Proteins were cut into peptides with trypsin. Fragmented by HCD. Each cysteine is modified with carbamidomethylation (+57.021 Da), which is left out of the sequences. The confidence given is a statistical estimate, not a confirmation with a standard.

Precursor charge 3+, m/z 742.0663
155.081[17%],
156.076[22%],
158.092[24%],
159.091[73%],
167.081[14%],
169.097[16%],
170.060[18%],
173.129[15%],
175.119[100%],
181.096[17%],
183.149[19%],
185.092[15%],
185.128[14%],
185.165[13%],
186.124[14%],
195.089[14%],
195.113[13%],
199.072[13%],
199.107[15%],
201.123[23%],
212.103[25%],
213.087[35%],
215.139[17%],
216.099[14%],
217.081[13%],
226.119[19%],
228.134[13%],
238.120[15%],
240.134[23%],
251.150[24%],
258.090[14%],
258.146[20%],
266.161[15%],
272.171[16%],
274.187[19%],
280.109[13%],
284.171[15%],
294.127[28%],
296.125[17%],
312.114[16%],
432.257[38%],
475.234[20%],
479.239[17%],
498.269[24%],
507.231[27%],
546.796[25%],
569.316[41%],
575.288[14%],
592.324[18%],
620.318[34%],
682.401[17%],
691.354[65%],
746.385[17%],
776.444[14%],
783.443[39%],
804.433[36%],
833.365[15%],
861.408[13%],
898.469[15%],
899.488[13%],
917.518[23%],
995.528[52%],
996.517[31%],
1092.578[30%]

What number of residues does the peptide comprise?
It has 22 residues.

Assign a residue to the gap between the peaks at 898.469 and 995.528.
Gap of 97.059 observed, consistent with residue mass 97.053 for proline (P).

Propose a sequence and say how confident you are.
#1 GGGPTHLAILSQPPDTIHGSLR - 0.99

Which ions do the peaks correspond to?
y1 +R 175.119
y4 +GSL 432.257
y5 +H 569.316
y6 +I 682.401
y7 +T 783.443
y8 +D 898.469
y9 +P 995.528
y9++ 498.269
y10 +P 1092.578
y10++ 546.796
b6 507.231
b7 +L 620.318
b8 +A 691.354
b9 +I 804.433
b10 +L 917.518
y1-NH3 158.092
a6 479.239
a7 592.324
a9 776.444
internal-GGP 212.103
internal-GSL-H2O 240.134
internal-GSL 258.146

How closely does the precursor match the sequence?
We calculate m/z 742.0659, so the error is +0.5 ppm.

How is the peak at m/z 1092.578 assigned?
m/z 1092.578 = y10; the last 10 residues (PPDTIHGSLR), charge 1+.

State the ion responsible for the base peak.
m/z 175.119 is labelled y1, which refers to the last residue (R), charge 1+.

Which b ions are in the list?
b6, b7, b8, b9 and b10.